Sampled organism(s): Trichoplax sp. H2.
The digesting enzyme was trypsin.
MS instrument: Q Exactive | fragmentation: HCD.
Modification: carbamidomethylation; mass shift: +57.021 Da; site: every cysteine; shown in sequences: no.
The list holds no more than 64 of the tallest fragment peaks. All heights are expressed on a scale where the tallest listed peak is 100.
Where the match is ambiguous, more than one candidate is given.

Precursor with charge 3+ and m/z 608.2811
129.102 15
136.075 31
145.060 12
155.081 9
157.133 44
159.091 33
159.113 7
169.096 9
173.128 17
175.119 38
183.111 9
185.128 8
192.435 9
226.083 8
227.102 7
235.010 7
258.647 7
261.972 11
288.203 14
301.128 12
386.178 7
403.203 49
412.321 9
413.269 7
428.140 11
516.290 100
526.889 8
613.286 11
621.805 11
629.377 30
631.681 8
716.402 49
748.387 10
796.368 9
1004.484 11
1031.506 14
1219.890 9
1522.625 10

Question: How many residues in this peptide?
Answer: Peptide length = 16 residues.

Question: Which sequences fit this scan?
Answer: GSSWYHTCGASIINNR, 0.99

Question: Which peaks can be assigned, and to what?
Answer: 136.08: immonium Y, 145.06: b2, 159.09: immonium W, 175.12: y1, 258.65: y4(2+), 301.13: int YH, 386.18: y3-17, 403.20: y3, 516.29: y4, 613.29: y11-17(2+), 621.81: y11(2+), 629.38: y5, 716.40: y6, 796.37: y13(2+), 1004.48: y9

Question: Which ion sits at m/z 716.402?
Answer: m/z 716.402 is identified as y6, representing the last 6 residues (SIINNR), charge 1+.